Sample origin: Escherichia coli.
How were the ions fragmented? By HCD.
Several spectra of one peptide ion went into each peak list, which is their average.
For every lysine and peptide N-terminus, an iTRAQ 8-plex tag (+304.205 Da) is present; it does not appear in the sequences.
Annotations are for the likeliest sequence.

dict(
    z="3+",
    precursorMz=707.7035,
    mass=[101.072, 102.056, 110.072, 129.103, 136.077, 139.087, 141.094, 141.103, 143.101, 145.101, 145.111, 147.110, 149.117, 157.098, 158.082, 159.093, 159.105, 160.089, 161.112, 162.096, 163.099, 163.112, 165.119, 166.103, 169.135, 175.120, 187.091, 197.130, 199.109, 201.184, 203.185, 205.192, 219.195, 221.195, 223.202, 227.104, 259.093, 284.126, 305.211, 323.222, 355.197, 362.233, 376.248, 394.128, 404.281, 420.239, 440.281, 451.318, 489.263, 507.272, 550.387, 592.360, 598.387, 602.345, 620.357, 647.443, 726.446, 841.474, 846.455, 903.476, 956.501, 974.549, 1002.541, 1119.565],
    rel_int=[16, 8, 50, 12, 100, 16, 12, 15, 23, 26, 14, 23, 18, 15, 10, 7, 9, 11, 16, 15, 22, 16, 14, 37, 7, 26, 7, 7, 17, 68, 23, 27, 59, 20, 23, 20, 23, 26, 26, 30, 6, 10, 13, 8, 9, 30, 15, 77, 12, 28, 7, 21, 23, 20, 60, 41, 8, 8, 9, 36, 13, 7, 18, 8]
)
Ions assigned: Y immonium at 136.077, y1 at 451.318, b3 at 620.357, b6 at 903.476, b1 at 420.239, b2 at 507.272, intact tag at 305.211, PEG internal at 284.126, y2 at 598.387, a3 at 592.360, b3-18 at 602.345, b7 at 1002.541, Q immonium at 101.072, y5 at 956.501, b2-18 at 489.263, b5 at 846.455, y3 at 726.446, y6 at 1119.565, y4 at 841.474, YN[Deamidated]D internal at 394.128, E immonium at 102.056, a7 at 974.549
ID: DSLPEGVYN[Deamidated]DQFK
Assignment confidence: secure, 99%
Modified residues: deamidation on N9; Calculated mass: 2120.0887 Da; Matched intensity: 40%; Cleavages seen: 11 of 12; Residues the ladder does not order: P4-E5